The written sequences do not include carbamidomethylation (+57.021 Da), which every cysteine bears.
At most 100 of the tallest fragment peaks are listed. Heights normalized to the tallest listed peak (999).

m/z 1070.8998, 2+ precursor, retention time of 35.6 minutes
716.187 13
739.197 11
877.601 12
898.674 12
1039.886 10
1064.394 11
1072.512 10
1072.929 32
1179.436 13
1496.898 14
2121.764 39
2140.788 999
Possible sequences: {"WGMGNCAELCSNDSDCHK": "uncertain"}
Explained peaks: 2140.788 [p+], 1179.436 [b10+]

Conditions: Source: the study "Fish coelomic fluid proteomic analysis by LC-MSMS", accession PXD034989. Proteolysis was carried out with trypsin. The peptides were measured on timsTOF Pro.